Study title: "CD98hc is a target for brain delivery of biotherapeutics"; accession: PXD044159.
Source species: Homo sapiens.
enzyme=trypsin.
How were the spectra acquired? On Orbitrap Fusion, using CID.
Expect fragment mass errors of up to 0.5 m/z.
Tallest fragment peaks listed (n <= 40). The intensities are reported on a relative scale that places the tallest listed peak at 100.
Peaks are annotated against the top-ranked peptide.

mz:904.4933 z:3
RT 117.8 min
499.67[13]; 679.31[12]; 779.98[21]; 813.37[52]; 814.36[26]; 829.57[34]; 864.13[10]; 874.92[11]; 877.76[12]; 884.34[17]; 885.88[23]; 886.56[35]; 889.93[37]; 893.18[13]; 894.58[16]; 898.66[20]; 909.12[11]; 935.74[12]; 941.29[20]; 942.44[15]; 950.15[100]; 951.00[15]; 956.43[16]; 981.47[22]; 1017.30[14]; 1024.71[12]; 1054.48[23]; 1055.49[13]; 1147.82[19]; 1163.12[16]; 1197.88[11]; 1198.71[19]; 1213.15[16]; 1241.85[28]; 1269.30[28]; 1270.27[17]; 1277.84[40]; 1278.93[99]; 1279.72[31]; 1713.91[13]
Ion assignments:
| m/z | ion |
|---|---|
| 813.37 | y7 |
| 941.29 | y8 +Q |
| 1054.48 | y9 +L |
| 1713.91 | y16 |
| 935.74 | y17²⁺ +R |
| 1017.30 | y18²⁺ +Y |
| 1147.82 | y20²⁺ +FN |
| 1197.88 | y21²⁺ +T |
| 679.31 | b4 |
| 499.67 | b6²⁺ +YR |
| 779.98 | b12²⁺ |
| 829.57 | b13²⁺ +V |
| 885.88 | b14²⁺ +L |
| 950.15 | b15²⁺ +Q |
| 1163.12 | b19²⁺ |
| 1269.30 | b21²⁺ +VL |
| 981.47 | b6-NH3 |
| 898.66 | precursor-H2O³⁺ |
| 814.36 | y7 iso1 |
| 942.44 | y8 iso1 |
| 1055.49 | y9 iso1 |
Top hit: (tmt)-STFNYRPGAFSTVLQPSNQVLR (strong, 90%)
Molecular formula: C119[13C]4H192N33[15N]O35; Intensity explained: 53%; Bonds covered: 11 of 21; From protein: Vinexin (SORBS3, O60504); Residues: 207-228; Taxon: Homo sapiens; Observed mass: 2710.458 Da